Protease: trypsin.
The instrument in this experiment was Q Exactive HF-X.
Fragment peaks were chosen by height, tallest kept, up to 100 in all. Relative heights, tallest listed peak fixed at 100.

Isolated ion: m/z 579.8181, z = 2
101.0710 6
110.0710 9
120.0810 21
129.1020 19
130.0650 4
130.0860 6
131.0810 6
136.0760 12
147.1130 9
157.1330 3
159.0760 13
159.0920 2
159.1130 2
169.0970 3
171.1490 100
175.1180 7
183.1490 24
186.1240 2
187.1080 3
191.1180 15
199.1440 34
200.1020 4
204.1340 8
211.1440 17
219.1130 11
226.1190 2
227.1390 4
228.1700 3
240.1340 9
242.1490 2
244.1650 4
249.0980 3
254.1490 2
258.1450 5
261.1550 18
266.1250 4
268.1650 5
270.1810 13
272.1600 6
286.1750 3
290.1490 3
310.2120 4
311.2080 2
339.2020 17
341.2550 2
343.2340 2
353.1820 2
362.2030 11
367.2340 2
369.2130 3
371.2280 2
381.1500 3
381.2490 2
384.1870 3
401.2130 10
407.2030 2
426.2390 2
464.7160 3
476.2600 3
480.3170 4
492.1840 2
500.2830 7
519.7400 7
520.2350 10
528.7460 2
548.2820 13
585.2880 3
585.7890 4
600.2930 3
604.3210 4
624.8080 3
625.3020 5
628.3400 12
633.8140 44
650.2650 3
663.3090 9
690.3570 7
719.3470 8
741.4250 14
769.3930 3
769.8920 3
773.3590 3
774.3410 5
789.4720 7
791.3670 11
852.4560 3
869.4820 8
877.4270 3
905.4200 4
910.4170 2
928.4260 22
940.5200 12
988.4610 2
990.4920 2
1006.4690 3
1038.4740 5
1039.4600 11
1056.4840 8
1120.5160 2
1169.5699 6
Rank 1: AFAQLQVPER (confidence 99%)
Molecular formula: C52H83N15O15 | Monoisotopic mass: 1157.6193 Da | Share of listed intensity explained: 17% | Bond coverage: 7 of 9 | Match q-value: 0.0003 | Measured neutral mass: 1157.622 Da
Labelled peaks: imm. Q 101.0710, imm. F 120.0810, y1 175.1180, a2 191.1180, b2 219.1130, b3 290.1490, y3-NH3 384.1870, y3 401.2130, y7-H2O++ 426.2390, y4 500.2830, y5 628.3400, y6 741.4250, y7-NH3 852.4560, y7 869.4820, y8 940.5200